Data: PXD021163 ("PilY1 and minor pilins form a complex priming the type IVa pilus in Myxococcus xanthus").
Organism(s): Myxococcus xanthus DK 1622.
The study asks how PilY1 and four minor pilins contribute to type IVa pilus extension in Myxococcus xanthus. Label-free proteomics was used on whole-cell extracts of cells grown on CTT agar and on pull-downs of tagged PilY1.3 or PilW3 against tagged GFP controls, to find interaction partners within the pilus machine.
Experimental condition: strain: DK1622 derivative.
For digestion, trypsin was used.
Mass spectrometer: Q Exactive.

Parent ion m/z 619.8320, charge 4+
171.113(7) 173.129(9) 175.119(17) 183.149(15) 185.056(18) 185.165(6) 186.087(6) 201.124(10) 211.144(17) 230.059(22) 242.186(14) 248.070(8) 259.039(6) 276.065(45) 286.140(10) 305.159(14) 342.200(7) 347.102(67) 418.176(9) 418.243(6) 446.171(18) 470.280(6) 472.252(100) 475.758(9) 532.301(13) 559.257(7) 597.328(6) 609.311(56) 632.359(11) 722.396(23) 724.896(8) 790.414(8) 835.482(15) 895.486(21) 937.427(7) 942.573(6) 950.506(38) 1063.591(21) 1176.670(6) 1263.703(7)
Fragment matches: y1 175.119 | y4 472.252 | y5 609.311 | y5^2 305.159 | y6 722.396 | y7 835.482 | y7^2 418.243 | y8 950.506 | y8^2 475.758 | y9 1063.591 | y9^2 532.301 | y10 1176.670 | y11 1263.703 | y11^2 632.359 | y13^2 724.896 | y14^2 790.414 | y16^2 895.486 | y16^3 597.328 | b2 276.065 | b3 347.102 | b4 446.171 | b5 559.257 | a2 248.070 | a4 418.176 | internal AV 171.113 | internal SL-CO 173.129 | internal PL-CO 183.149 | internal GQ 186.087 | internal SL 201.124 | internal PL 211.144 | internal LK 242.186 | internal DAV 286.140 | internal LID 342.200 | internal KPLM 470.280
Potential peptides:
- C[+57.0215]DAVLKPLMGQSLIDLLHPAER: confident
Modified residues: carbamidomethylation on C1 | Formula: C108H182N30O32S2 | Monoisotopic mass: 2475.2978 Da | Precursor error: +0.4 ppm | Explained intensity: 91% | From protein: Polyketide synthase (MXAN_4292, Q1D4F6) | Taxon: Myxococcus xanthus | Residues the ladder does not order: C1-D2, P7-L8, G10-Q11, P19-E21